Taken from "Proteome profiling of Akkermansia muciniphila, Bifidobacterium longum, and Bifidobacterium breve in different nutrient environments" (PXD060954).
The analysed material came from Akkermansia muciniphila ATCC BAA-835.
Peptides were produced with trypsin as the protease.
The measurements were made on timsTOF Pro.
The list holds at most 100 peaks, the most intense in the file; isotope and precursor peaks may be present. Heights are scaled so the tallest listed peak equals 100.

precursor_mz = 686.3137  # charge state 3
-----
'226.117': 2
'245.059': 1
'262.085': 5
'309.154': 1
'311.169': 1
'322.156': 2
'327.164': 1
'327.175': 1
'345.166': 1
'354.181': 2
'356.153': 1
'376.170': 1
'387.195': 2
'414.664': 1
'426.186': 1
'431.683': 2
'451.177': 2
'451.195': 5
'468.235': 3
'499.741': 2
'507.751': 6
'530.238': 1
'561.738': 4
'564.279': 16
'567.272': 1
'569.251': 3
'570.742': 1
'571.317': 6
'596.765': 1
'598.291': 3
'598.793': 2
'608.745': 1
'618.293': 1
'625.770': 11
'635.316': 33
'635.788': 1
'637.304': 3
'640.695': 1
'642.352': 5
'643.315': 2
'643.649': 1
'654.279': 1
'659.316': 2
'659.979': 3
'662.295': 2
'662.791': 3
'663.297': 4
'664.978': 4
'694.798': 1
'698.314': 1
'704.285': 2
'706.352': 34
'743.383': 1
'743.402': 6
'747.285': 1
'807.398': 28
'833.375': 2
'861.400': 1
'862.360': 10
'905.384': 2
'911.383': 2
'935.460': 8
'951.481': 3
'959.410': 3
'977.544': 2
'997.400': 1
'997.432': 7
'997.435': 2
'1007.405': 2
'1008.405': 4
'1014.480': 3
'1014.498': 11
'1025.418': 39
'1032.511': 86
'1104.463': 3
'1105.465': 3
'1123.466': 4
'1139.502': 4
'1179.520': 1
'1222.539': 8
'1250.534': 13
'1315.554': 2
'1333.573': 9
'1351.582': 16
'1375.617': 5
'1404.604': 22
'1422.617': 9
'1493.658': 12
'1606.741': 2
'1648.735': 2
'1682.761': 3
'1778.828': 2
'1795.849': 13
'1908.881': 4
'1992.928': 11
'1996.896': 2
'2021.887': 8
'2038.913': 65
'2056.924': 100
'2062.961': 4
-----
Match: NM[Oxidation]IDKDEYPQTAAIEM[Oxidation]R
Reliability: 0.99
Close rivals: none found
Mods: oxidation on M2 and oxidation on M16; Calculated monoisotopic mass: 2055.9241 Da; Precursor mass error: -2.4 ppm; Cleavages seen: 12 of 16; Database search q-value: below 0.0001; Protein's organism: Akkermansia muciniphila; Neutral mass: 2055.919 Da
Fragment matches: y2 322.156; y3 451.195; y4 564.279; y5 635.316; y6 706.352; y7 807.398; y8 935.460; y8++ 468.235; y9 1032.511; y10++ 598.291; y14 1682.761; y15 1795.849; b2 262.085; b5 618.293; b7 862.360; b7++ 431.683; b8 1025.418; b9++ 561.738; b10 1250.534; b10++ 625.770; b11 1351.582; b12 1422.617; b13 1493.658; b14 1606.741; y3-CH4SO 387.195; y5-CH4SO 571.317; y5-H2O++ 309.154; y6-CH4SO 642.352; y6-NH3++ 345.166; y7-CH4SO 743.402; y9-H2O 1014.498; y9-H2O++ 507.751; y14-NH3++ 833.375; y15-NH3 1778.828; b2-NH3 245.059; b3-CH4SO 311.169; b8-H2O 1007.405; b8-NH3 1008.405; b9-H2O 1104.463; b11-H2O 1333.573; b12-H2O 1404.604; a8 997.432; a10 1222.539; precursor-CH4SO+++ 664.978; precursor 2056.924; int. PQ 226.117; int. PQT 327.164; y10++ isotope 598.793; b9-H2O isotope 1105.465